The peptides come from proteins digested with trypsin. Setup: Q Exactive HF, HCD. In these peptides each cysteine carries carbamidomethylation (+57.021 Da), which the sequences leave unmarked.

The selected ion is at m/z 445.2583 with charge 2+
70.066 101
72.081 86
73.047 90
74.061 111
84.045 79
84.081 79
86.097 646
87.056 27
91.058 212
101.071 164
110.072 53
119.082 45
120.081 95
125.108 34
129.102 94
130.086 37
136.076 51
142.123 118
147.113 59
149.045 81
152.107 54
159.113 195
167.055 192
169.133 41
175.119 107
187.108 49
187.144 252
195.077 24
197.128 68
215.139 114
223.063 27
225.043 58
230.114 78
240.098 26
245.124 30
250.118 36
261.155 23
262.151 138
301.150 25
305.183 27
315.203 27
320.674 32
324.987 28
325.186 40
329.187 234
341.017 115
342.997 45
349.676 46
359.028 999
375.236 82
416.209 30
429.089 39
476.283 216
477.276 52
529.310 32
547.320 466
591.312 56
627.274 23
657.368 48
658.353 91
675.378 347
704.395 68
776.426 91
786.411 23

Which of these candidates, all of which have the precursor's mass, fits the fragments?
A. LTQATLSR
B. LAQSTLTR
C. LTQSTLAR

Candidate A: LTQATLSR.

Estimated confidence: 99%
Peak annotations: 86.097 [immonium L/I] | 547.320 [y5] | 675.378 [y6] | 187.144 [a2] | 329.187 [y6-H2O^2] | 476.283 [y4] | 101.071 [immonium Q] | 262.151 [y2] | 215.139 [b2] | 74.061 [immonium T] | 175.119 [y1] | 658.353 [y6-NH3] | 776.426 [y7] | 375.236 [y3] | 84.045 [immonium Q-NH3] | 230.114 [int(TQ)] | 197.128 [b2-H2O] | 657.368 [y6-H2O] | 325.186 [b3-H2O] | 529.310 [y5-H2O] | 245.124 [y2-NH3] | 315.203 [a3] | 301.150 [int(TQA)]